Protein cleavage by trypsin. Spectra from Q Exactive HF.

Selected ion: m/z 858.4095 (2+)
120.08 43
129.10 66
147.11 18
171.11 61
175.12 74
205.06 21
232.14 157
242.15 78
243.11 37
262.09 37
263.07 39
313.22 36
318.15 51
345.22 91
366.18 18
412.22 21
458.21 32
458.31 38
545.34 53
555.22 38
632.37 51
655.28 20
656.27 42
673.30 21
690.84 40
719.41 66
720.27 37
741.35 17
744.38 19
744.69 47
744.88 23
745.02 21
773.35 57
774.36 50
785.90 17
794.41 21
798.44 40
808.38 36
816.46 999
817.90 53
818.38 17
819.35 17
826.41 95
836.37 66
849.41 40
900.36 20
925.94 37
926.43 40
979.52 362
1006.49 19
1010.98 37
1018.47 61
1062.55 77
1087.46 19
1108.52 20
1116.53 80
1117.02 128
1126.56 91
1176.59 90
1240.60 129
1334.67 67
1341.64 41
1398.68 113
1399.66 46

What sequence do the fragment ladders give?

Precursor record: m/z 858.4095 | charge 2+ | neutral mass 1714.804 Da.

y series (read from the C-terminus; start 19.018, water plus a proton):
y1 175.12: +156.10 = R
y2 232.14: +57.02 = G
y3 345.22: +113.08 = L/I
y4 458.31: +113.09 = L/I
y5 545.34: +87.03 = S
y6 632.37: +87.03 = S
y7 719.41: +87.04 = S
y8 816.46: +97.05 = P
y9 979.52: +163.06 = Y
y10 1126.56: +147.04 = M(+15.99)
y11 1240.60: +114.04 = N
y12 1341.64: +101.04 = T
y13 1398.68: +57.04 = G
End of the y ladder to MH+: 317.13 = a gap, perhaps M + W

b series | from N-terminus | start H+ (1.007):
b2 171.11: +170.10 = a gap, perhaps A + V, or G + L/I
b3 318.15: +147.04 = M(+15.99)
b? 900.36: +582.21 = a stretch of undetermined residues

So far the sequence reads <gap 170.10>M(+15.99)GTNM(+15.99)YPSSSLLGR, with masses in place of the unread parts. Leu and Ile weigh the same, so both are written L.

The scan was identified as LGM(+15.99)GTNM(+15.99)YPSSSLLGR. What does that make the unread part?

170.10 = LG (calculated 170.106)
The whole peptide comes to 1714.802 Da, against 1714.804 measured.

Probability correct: 0.99
Annotation: 816.46 -> y8; 979.52 -> y9; 232.14 -> y2; 1240.60 -> y11; 1398.68 -> y13; 826.41 -> precursor-CH4SO²⁺; 345.22 -> y3; 1126.56 -> y10; 1176.59 -> y11-CH4SO; 175.12 -> y1; 1334.67 -> y13-CH4SO; 719.41 -> y7; 171.11 -> b2; 773.35 -> y14²⁺; 545.34 -> y5; 632.37 -> y6; 318.15 -> b3; 1341.64 -> y12; 798.44 -> y8-H2O; 849.41 -> precursor-H2O²⁺; 690.84 -> y13-H2O²⁺; 458.31 -> y4; 262.09 -> internal-NM(+15.99); 720.27 -> b7-NH3; 458.21 -> b5-H2O; 673.30 -> b7-CH4SO; 205.06 -> internal-GM(+15.99); 412.22 -> b5-CH4SO; 900.36 -> b8